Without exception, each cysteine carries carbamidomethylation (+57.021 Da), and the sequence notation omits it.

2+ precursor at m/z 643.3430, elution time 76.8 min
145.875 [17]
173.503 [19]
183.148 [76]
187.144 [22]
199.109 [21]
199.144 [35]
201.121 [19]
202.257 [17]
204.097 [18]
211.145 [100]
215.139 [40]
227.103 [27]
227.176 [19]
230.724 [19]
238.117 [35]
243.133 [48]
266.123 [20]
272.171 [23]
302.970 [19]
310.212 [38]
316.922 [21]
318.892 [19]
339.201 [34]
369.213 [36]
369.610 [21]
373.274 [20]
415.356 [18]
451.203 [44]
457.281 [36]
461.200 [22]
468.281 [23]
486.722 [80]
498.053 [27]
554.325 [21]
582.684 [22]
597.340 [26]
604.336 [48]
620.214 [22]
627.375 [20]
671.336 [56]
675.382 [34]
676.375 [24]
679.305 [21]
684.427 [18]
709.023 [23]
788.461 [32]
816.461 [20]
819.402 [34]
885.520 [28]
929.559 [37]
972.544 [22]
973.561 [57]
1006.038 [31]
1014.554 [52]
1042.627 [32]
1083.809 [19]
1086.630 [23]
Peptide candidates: {"GTPLVFPLQENA": "very likely, 90%"}
Modifications: none
Formula: C59H92N14O18
Precursor error: +0.0 ppm
Share of listed intensity explained: 12%
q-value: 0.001
From protein: Sodium/hydrogen exchanger 7 (Slc9a7, Q8BLV3)
Protein's organism: Mus musculus
Peak annotations:
y6+	671.34
b4+	369.21
b3-H2O+	238.12
b6-H2O+	597.34
b5+	468.28
y4+	461.20
y2+	204.10

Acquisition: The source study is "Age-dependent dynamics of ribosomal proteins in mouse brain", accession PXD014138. The sample was taken from Mus musculus. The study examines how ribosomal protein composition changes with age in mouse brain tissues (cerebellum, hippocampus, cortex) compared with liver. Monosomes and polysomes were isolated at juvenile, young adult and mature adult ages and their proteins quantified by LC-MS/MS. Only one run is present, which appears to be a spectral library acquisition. Conditions of this sample: strain: CD-1 IGS. enzyme=trypsin. Source instrument: Orbitrap Fusion.